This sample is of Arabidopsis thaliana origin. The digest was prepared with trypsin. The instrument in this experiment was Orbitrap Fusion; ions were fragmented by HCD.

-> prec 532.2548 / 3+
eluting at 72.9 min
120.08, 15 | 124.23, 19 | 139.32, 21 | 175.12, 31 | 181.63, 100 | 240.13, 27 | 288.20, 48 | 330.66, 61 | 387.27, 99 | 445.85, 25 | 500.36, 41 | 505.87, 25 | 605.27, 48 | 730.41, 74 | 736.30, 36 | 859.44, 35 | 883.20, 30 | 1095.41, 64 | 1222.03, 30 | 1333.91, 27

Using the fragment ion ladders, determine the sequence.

The neutral mass calculated from the precursor m/z 532.2548 and charge 3+ is 1593.743 Da.

Here is the y series, read from the C-terminus and starting from water plus a proton (19.018):
y1 175.12: +156.10 = R
y2 288.20: +113.08 = L/I
y3 387.27: +99.07 = V
y4 500.36: +113.09 = L/I
y6 730.41: +230.05 = a mass that would fit D + D
Beyond the last y ion, up to the whole peptide (MH+): 864.34 = an unassigned stretch

Series: b; read from: N-terminus; start: a proton (1.007):
b ion 605.27: +604.26 = an unassigned stretch
b ion 736.30: +131.03 = M
b ion 1095.41: +359.11 = an unassigned stretch

Joining the ladders at b 736.30 and y 730.41: 129.05 = E

Together the steps give (604.26 Da)ME(230.05 Da)LVLR, with each open stretch written as its mass. Read L as L or I.

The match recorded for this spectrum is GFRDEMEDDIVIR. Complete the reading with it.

- GFRDE: calculated 604.261, observed 604.26
- DD: calculated 230.054, observed 230.05
Whole peptide: calculated 1593.746 Da, measured 1593.743.

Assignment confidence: firm
Explained peaks:
387.27: y3
730.41: y6
1095.41: b9
288.20: y2
605.27: b5
500.36: y4
736.30: b6
175.12: y1
120.08: F immonium